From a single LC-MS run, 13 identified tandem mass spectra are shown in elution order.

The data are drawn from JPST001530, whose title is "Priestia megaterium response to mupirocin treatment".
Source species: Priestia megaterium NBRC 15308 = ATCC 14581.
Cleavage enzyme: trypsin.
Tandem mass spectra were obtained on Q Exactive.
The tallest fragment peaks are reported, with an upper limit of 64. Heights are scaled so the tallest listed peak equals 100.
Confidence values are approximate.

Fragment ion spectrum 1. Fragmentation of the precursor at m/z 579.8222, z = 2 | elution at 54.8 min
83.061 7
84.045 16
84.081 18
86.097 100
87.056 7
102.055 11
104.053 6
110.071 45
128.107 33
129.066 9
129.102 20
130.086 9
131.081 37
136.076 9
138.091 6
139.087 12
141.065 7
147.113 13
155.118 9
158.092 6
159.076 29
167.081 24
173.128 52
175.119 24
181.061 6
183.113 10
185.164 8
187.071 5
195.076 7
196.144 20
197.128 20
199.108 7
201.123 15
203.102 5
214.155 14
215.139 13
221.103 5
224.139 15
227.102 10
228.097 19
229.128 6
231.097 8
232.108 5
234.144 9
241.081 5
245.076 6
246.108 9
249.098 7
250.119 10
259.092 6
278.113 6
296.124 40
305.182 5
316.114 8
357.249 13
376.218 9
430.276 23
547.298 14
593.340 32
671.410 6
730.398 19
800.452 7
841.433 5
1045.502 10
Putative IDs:
1. SASIESINPLK: 0.90
Assignments:
ion	m/z
imm(E-H2O)	84.045
imm(K-NH3)	84.081
imm(L/I)	86.097
imm(N)	87.056
imm(E)	102.055
y1-H2O	129.102
y1-NH3	130.086
a2	131.081
b2-H2O	141.065
y1	147.113
b2	159.076
b3-H2O	228.097
b3	246.108
y3	357.249
y6	671.410
y7	800.452

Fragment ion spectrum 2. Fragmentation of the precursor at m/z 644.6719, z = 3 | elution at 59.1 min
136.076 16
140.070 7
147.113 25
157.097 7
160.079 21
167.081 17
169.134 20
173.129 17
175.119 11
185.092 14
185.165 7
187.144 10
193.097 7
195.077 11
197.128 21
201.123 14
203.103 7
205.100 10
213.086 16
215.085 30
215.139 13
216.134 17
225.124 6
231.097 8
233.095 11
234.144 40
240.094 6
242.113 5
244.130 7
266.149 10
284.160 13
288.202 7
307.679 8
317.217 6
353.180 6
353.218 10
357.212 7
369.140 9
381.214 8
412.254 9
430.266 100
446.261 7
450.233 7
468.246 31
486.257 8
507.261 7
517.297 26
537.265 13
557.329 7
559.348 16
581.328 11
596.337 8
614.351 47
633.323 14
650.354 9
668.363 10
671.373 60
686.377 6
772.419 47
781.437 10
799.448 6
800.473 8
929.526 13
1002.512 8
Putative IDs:
1. ELKDISIMTETGPSPVSK: 0.99
Assignments:
ion	m/z
y1	147.113
internal PS-CO	157.097
internal PS-H2O	167.081
internal PV-CO	169.134
internal IS-CO	173.129
internal PS	185.092
internal PV	197.128
internal IS	201.123
internal TE-CO	203.103
internal MT-CO	205.100
internal TE-H2O	213.086
internal MT-H2O	215.085
a2	215.139
y2-H2O	216.134
b2-H2O	225.124
internal TE	231.097
internal MT	233.095
y2	234.144
internal GPS	242.113
internal KD	244.130
internal SPV-H2O	266.149
internal SPV	284.160
y6++	307.679
b3-H2O	353.218
internal LKD	357.212
internal PSPV	381.214
y4-H2O	412.254
y4	430.266
b4-H2O	468.246
b4	486.257
y5	517.297
b5-H2O	581.328
y6-H2O	596.337
y6	614.351
b6-H2O	668.363
y7	671.373
b6	686.377
y8	772.419
b7-H2O	781.437
b7	799.448
y10	1002.512

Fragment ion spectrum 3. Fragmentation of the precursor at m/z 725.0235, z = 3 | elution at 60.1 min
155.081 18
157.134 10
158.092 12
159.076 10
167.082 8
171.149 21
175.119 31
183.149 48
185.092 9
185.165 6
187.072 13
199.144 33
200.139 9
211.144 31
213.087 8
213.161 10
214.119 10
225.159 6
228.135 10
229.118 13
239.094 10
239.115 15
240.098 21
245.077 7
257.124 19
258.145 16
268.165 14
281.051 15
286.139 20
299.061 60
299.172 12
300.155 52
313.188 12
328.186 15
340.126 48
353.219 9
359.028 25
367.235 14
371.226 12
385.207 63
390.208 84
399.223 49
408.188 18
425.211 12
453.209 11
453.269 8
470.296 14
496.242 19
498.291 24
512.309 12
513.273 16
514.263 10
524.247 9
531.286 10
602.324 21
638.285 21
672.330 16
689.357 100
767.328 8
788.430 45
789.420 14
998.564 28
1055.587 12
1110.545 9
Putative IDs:
1. QGNGLADETTMGPLVSAQQQK: 0.90
Assignments:
ion	m/z
a2	158.092
y2-NH3	258.145
internal GPL	268.165
internal LAD	300.155
b4-NH3	340.126
internal GPLV	367.235
b5-NH3	453.209
y4-NH3	514.263
b6-NH3	524.247
y4	531.286
y5	602.324
b7-H2O	638.285
y6-NH3	672.330
y6	689.357
b8-H2O	767.328
y7	788.430
y9	998.564
y10	1055.587

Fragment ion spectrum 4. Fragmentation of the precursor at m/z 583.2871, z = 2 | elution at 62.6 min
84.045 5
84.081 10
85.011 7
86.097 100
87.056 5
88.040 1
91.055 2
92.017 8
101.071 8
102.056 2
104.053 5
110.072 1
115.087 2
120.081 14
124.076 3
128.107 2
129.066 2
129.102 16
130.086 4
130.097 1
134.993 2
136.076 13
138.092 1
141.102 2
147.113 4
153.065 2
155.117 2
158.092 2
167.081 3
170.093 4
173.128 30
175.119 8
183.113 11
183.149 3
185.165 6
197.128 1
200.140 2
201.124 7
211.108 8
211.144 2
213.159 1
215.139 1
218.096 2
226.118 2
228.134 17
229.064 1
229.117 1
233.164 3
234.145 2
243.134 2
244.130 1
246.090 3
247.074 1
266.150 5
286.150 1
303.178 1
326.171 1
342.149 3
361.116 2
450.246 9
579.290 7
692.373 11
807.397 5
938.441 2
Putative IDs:
1. INMDLEFQR: 0.99
Assignments:
ion	m/z
imm(E-H2O)	84.045
imm(L/I)	86.097
imm(N)	87.056
imm(D)	88.040
imm(Q)	101.071
imm(E)	102.056
imm(M)	104.053
imm(F)	120.081
y1-NH3	158.092
y1	175.119
a2	200.140
internal DL-CO	201.124
b2-NH3	211.108
internal LE-CO	215.139
internal NM-CO	218.096
b2	228.134
internal DL	229.117
internal LE	243.134
internal NM	246.090
internal MD	247.074
y2-NH3	286.150
y2	303.178
b3-NH3	342.149
internal NMD	361.116
y3	450.246
y4	579.290
y5	692.373
y6	807.397
y7	938.441

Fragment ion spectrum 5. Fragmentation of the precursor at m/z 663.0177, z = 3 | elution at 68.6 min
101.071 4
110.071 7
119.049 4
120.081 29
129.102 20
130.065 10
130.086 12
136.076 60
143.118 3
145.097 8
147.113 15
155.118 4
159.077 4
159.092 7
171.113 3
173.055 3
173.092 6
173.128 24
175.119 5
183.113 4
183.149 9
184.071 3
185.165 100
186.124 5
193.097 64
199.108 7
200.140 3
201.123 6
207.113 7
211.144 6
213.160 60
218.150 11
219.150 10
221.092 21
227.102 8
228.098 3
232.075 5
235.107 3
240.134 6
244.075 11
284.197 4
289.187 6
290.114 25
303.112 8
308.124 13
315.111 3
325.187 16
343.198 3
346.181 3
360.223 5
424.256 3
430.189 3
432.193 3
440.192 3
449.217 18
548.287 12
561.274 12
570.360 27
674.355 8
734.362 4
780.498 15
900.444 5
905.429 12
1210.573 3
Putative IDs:
1. VLVISQHFYPEIGSAGNR: 0.90
Assignments:
ion	m/z
imm(Q)	101.071
imm(H)	110.071
imm(F)	120.081
imm(Y)	136.076
y1	175.119
a2	185.165
b2	213.160
y3	346.181
y6	561.274
y7	674.355
y9	900.444
y11	1210.573
Likely co-fragmented peptide: LVASCAPLPINVK, charge 2, m/z 662.89; its peaks: y1 147.113, b3 284.197, y3 360.223, y5 570.360, y7 780.498

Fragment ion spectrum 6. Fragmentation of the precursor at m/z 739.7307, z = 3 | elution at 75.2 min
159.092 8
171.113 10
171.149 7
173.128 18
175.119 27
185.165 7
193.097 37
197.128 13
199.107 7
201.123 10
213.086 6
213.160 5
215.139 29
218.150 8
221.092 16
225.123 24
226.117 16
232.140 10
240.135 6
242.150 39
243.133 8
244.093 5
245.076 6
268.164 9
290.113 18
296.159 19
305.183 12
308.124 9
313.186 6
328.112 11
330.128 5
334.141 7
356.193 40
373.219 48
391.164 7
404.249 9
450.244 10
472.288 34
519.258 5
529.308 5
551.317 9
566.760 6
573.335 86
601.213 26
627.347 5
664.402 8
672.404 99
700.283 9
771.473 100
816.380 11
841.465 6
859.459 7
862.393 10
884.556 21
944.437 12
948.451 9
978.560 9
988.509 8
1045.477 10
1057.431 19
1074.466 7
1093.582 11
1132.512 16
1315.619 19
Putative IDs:
1. LQFENKVEDETIVVTVPTR: 0.99
Assignments:
ion	m/z
internal PT-CO	171.113
internal VT-CO	173.128
y1	175.119
internal IV-CO	185.165
internal VP	197.128
internal PT	199.107
internal VT	201.123
internal IV	213.160
internal TI	215.139
b2-NH3	225.123
b2	242.150
internal EN	244.093
internal ED	245.076
y3-NH3	356.193
y3	373.219
internal FEN	391.164
y4	472.288
internal FENK	519.258
y5	573.335
y6	672.404
y7	771.473
b7	859.459
y8	884.556
b8	988.509
b11-H2O	1315.619

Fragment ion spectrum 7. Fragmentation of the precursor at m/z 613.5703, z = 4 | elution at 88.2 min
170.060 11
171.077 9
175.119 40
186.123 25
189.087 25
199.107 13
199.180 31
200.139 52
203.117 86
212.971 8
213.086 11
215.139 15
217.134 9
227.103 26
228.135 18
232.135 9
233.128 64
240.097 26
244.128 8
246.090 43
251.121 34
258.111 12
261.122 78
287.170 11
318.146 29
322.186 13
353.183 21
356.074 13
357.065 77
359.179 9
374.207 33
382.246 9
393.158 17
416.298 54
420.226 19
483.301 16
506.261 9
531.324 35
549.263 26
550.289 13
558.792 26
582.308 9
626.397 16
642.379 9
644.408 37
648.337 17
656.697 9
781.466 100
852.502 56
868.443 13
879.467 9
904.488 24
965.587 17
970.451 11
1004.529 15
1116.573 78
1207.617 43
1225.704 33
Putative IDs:
1. STFMNIITGKLEPDAGKVEWSK: 0.90
Assignments:
ion	m/z
b2-H2O	171.077
b2	189.087
b3-H2O	318.146
y3	420.226
y4	549.263
y10++	558.792
y5	648.337
y16++	879.467
y8	904.488
y10	1116.573

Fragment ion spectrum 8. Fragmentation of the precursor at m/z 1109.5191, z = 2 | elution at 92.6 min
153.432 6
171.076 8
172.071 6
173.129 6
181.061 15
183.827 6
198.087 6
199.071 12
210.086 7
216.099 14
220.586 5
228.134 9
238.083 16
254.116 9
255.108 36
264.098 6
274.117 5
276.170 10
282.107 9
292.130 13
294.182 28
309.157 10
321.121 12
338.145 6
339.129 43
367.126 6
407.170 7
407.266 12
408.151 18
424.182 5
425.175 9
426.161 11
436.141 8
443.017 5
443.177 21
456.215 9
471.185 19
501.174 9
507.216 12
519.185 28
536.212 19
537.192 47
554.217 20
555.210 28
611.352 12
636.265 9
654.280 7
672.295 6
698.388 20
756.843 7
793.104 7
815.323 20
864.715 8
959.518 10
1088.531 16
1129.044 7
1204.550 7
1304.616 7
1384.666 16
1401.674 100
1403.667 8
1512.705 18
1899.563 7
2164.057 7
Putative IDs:
1. ESTNGTVQPTDENFSGFIFK: 0.90
Assignments:
ion	m/z
b2-H2O	199.071
internal FSG-H2O	274.117
y2-H2O	276.170
internal FSG	292.130
y2	294.182
y3	407.266
internal PTDE	443.177
b5-H2O	471.185
y5	611.352
y6	698.388
y9	1088.531
y11	1304.616
y12	1401.674
y13-NH3	1512.705

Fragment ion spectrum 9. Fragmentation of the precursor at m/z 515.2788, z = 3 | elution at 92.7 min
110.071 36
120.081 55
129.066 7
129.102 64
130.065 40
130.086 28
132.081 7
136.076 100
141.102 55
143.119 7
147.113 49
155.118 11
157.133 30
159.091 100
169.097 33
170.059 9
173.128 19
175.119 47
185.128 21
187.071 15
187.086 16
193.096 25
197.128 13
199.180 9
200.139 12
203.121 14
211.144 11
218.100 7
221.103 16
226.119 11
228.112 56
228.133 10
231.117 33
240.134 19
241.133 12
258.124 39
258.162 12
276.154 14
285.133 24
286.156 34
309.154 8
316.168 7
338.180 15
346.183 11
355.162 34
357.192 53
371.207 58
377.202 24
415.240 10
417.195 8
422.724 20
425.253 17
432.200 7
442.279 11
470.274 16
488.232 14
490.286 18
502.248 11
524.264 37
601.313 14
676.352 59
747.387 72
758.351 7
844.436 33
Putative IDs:
1. IAWVMVPAGELTEK: 0.99
Assignments:
ion	m/z
y1-H2O	129.102
y1-NH3	130.086
y1	147.113
a2	157.133
imm(W)	159.091
b2	185.128
internal PAG	226.119
y2	276.154
internal PAGE	355.162
internal AWV	357.192
b3	371.207
y3	377.202
internal WVM	417.195
y8++	422.724
a4	442.279
b4	470.274
internal AWVM	488.232
y4	490.286
b5	601.313
y6	676.352
y7	747.387
y8	844.436

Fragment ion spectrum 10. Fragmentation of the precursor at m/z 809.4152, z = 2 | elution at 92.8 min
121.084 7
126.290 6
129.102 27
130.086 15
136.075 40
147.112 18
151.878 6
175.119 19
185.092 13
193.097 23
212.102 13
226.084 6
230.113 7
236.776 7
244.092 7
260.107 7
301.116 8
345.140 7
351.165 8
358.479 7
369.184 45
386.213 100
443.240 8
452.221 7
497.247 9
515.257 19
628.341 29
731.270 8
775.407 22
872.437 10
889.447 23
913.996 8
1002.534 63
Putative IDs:
1. TTQDGILNFIEPNR: 0.99
Assignments:
ion	m/z
y1	175.119
b2-H2O	185.092
internal PN	212.102
internal TQ	230.113
internal QD	244.092
internal QDG	301.116
internal TQD	345.140
y3-NH3	369.184
y3	386.213
y4-H2O	497.247
y4	515.257
y5	628.341
y6	775.407
y7-NH3	872.437
y7	889.447
y8	1002.534

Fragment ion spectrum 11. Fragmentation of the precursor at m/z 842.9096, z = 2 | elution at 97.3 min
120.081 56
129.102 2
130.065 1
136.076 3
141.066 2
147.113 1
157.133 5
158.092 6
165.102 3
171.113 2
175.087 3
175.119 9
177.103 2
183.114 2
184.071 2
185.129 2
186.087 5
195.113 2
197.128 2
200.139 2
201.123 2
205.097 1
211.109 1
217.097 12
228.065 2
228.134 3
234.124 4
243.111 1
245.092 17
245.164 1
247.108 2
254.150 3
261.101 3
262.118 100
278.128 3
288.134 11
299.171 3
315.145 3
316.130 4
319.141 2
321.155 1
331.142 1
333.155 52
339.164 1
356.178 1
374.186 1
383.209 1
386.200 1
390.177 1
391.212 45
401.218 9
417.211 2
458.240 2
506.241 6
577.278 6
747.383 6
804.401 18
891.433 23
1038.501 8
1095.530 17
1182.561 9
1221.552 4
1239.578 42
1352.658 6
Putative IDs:
1. FNAIGSGFSGGLADLCR: 0.99
Assignments:
ion	m/z
imm(F)	120.081
internal AI-CO	157.133
y1-NH3	158.092
internal IG	171.113
y1	175.119
internal GF-CO	177.103
internal AI	185.129
internal NA	186.087
internal GF	205.097
internal GGL	228.134
a2	234.124
b2-NH3	245.092
y2-NH3	261.101
b2	262.118
y2	278.128
internal NAI	299.171
b3-H2O	315.145
b3-NH3	316.130
b3	333.155
y3-NH3	374.186
y3	391.212
y4	506.241
y5	577.278
y7	747.383
y8	804.401
y9	891.433
y10	1038.501
y11	1095.530
y12	1182.561
y13	1239.578
y14	1352.658

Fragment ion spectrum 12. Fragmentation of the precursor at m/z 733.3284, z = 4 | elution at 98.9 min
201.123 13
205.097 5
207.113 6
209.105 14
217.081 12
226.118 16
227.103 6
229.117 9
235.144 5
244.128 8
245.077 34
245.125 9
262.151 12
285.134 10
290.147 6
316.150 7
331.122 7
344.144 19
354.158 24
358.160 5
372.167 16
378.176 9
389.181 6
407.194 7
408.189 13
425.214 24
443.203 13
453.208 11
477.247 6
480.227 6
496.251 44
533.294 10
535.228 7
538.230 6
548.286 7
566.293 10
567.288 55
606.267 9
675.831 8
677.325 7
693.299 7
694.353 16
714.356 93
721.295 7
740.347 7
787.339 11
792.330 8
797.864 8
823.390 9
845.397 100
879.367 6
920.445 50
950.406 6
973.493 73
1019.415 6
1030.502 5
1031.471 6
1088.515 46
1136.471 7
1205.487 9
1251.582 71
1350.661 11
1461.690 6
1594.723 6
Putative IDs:
1. DAYSFHASQESLDEVYDKMFAAYSR: 0.99
Assignments:
ion	m/z
internal SL	201.123
internal HA	209.105
internal ES	217.081
internal LD	229.117
internal DK	244.128
internal DE	245.077
y2-NH3	245.125
y2	262.151
internal FH	285.134
internal SLD	316.150
internal DEV	344.144
internal SFH-H2O	354.158
internal LDE	358.160
internal SFH	372.167
internal YDK	407.194
y3-NH3	408.189
y3	425.214
internal SFHA	443.203
y4	496.251
internal YSFH	535.228
internal YDKM	538.230
y5	567.288
y11++	675.831
a6	693.299
y6	714.356
b6	721.295
y12++	740.347
b7	792.330
y13++	797.864
y7	845.397
b8	879.367
y8	973.493
y9	1088.515
b10	1136.471
b11-H2O	1205.487
y10	1251.582
y11	1350.661
y12-H2O	1461.690
y13	1594.723
Likely co-fragmented peptide: GFGFALIGGDTDQPEQLYDR, charge 3, m/z 733.68; its peaks: b2 205.097, y2 290.147, y3 453.208, b5 480.227, y4 566.293, y5 694.353, y6 823.390, y7 920.445

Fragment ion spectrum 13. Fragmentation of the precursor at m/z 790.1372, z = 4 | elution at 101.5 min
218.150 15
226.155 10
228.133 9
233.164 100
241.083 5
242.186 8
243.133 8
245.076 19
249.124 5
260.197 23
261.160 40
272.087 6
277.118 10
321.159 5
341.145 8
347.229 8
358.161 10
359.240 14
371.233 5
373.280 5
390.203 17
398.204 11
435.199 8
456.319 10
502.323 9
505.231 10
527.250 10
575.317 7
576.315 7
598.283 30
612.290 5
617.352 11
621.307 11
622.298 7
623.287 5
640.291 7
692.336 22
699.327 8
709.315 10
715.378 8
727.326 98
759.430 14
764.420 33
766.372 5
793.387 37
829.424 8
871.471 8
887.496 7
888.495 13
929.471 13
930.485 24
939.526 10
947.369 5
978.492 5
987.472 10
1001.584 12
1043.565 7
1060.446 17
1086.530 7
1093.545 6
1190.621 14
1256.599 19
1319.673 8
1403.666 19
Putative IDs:
1. IFPKGDEAEPNEEGLKFYDDVFDELLK: 0.90
Assignments:
ion	m/z
a2	233.164
y2-H2O	242.186
y2	260.197
b2	261.160
internal EPN	341.145
internal DEL	358.161
y3	373.280
internal PKGD	398.204
y4	502.323
internal FDEL	505.231
internal PKGDE	527.250
internal PKGDEA	598.283
y5	617.352
internal PNEEGL	640.291
y6	764.420
b9	987.472
y9	1093.545
y10	1256.599
y11	1403.666